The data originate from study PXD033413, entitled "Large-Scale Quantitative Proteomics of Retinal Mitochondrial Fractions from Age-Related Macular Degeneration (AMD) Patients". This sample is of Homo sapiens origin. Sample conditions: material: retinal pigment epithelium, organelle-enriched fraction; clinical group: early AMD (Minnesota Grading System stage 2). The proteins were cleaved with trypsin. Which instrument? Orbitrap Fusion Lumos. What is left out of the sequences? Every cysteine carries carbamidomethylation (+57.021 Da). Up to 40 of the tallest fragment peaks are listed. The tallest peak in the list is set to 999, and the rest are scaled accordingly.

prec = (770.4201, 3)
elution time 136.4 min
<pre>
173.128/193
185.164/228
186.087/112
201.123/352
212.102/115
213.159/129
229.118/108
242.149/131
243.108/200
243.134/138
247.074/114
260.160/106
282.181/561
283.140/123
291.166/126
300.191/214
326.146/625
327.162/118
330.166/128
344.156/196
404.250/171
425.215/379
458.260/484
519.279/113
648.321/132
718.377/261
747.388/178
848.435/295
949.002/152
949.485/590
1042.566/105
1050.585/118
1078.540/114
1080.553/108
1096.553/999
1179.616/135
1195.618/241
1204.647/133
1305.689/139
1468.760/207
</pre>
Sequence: ISVIVETVYTHVLHPYPTQI [high]
Mods: none; Molecular formula: C109H169N25O30; Calculated monoisotopic mass: 2308.2467 Da; Explained intensity: 35%; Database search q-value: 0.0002; Observed mass: 2308.238 Da; Termini: one end was not made by the enzyme; Residues whose order the peaks leave open: I1-S2, V5-V8, H11-H14, P15-Y16, P17-T18, Q19-I20
Identified fragments:
260.160	y2
458.260	y4
718.377	y6
1204.647	y10
1305.689	y11
1468.760	y12
949.002	y16^2
201.123	b2
300.191	b3
242.149	y2-H2O
243.134	y2-NH3
282.181	b3-H2O
173.128	a2
330.166	internal VET